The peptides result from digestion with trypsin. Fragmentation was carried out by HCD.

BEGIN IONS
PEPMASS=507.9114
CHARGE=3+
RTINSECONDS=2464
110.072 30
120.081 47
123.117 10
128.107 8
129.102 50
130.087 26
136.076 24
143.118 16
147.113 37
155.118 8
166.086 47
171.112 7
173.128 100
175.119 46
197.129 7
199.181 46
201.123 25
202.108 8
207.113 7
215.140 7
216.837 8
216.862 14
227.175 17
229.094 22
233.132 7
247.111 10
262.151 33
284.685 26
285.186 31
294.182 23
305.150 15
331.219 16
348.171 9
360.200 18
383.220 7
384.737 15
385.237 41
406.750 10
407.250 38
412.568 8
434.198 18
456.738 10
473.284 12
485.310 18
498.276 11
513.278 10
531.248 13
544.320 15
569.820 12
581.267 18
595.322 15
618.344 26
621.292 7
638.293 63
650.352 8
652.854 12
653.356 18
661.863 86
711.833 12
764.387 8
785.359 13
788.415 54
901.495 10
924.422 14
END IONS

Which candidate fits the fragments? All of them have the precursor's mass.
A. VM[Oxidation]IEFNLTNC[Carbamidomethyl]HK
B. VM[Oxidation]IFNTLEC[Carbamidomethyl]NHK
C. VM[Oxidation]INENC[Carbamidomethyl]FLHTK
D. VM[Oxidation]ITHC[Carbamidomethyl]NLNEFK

D. Matched b and y fragment ions: 4 for A, 4 for B, 4 for C and 9 for D.

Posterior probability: 99%
What each peak is: y(1) 147.113, y(2) 294.182, y(5) 650.352, y(6) 764.387, y(7) 924.422, y(8)^2+ 531.248, y(11)^2+ 711.833, b(2) 247.111, b(3) 360.200, y(1)-18 129.102, y(1)-17 130.087, H immonium 110.072, F immonium 120.081
Likely co-fragmented peptide: GGNFGFGDSR (2+), giving y(1) 175.119, b(3) 229.094, y(2) 262.151, y(4) 434.198, y(5) 581.267, y(6) 638.293, y(7) 785.359